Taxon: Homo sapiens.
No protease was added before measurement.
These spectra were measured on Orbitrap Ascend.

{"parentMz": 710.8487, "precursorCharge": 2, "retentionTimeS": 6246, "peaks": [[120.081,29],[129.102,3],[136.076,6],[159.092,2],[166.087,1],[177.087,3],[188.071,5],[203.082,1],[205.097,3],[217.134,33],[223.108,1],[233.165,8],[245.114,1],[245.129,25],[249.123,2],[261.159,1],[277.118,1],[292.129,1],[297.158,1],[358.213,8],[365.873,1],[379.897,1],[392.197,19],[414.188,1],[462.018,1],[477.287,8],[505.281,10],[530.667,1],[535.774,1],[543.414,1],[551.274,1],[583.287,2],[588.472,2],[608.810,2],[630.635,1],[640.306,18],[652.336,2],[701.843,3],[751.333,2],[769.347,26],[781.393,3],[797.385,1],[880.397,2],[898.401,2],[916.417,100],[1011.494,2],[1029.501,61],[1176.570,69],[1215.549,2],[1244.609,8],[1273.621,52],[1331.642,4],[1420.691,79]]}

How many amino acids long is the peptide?
It has 12 residues.

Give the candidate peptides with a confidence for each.
FPFIFEGRSYSA
Chance of being right: 0.99

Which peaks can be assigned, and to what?
120.081 imm(F) | 136.076 imm(Y) | 177.087 y2 | 217.134 a2 | 233.165 internal FI-CO | 245.129 b2 | 249.123 internal FE-CO | 261.159 internal FI | 277.118 internal FE | 358.213 internal PFI | 392.197 b3 | 477.287 a4 | 505.281 b4 | 583.287 y5 | 640.306 y6 | 701.843 precursor-H2O²⁺ | 751.333 y7-H2O | 769.347 y7 | 781.393 b6 | 898.401 y8-H2O | 916.417 y8 | 1011.494 y9-H2O | 1029.501 y9 | 1176.570 y10 | 1244.609 b10 | 1273.621 y11 | 1331.642 b11 | 1420.691 precursor

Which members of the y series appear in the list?
y2, y5, y6, y7, y8, y9, y10 and y11.

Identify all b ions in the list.
b2, b3, b4, b6, b10 and b11.

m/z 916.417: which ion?
m/z 916.417 is due to y8, that is, the last 8 residues (FEGRSYSA), charge 1+.

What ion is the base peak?
The peak at m/z 916.417 comes from y8, that is, the last 8 residues (FEGRSYSA), charge 1+.